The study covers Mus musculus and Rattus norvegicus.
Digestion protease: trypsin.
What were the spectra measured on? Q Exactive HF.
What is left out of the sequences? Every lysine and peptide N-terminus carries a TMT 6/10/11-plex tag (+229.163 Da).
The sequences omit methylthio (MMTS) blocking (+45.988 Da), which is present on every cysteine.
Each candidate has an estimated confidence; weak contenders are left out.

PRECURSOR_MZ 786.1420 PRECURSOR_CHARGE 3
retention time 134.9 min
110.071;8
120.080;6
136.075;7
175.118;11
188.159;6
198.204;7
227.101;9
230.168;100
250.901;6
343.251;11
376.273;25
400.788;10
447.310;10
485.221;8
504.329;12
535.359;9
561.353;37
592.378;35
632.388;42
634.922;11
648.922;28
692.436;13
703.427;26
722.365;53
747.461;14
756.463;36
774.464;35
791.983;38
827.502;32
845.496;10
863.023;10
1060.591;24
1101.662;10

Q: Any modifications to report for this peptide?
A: No, none to report.

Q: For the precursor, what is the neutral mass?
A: 2355.404 Da, where the mass equals 3 times (m/z − 1.00728).

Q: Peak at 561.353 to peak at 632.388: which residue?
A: A residue mass of 71.037, that of alanine (A), matches the observed gap of 71.035.

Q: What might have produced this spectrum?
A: IKQLQNISQAAAAGGAK
Reliability: 99%

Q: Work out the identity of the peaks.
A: 376.27 [y1 +K], 447.31 [y2 +A], 504.33 [y3 +G], 561.35 [y4 +G], 632.39 [y5 +A], 703.43 [y6 +A], 774.46 [y7 +A], 845.50 [y8 +A], 1060.59 [y10 +SQ], 343.25 [b1 +I], 535.36 [b5++], 592.38 [b6++ +N], 648.92 [b7++ +I], 692.44 [b8++ +S], 756.46 [b9++ +Q], 791.98 [b10++ +A], 827.50 [b11++ +A], 863.02 [b12++ +A], 747.46 [b9-H2O++], 230.17 [whole tag]

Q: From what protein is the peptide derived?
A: Cytoplasmic dynein 1 heavy chain 1 (Dync1h1, P38650, Rattus norvegicus), residues 4484 to 4500.

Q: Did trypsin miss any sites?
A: 1 missed: after K2.